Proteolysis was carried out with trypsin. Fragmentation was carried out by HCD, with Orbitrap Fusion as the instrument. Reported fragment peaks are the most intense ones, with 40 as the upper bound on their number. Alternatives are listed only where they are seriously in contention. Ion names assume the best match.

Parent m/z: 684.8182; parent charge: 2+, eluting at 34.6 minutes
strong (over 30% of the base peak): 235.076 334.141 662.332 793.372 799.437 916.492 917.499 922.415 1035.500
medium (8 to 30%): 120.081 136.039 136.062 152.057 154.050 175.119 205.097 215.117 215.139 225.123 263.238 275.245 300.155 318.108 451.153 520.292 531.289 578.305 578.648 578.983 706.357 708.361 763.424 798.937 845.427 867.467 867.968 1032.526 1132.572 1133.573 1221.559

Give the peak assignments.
{"y1 +R": 175.119, "y4 +EQV": 531.289, "y5 +M": 662.332, "y6 +M": 793.372, "y7 +E": 922.415, "y8 +L": 1035.500, "y10 +GE": 1221.559, "b2 +FG": 205.097, "b3 +E": 334.141, "int. GEL": 300.155, "F immonium": 120.081}

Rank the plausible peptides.
FGELEMMEQVR (prob. 0.99)
Likely also present: SM(+15.99)TDPIADMLTR, charge 2, m/z 683.82; its peaks: b2 235.076, b4 451.153, y4 520.292, y6 706.357, y8 916.492, y10 1132.572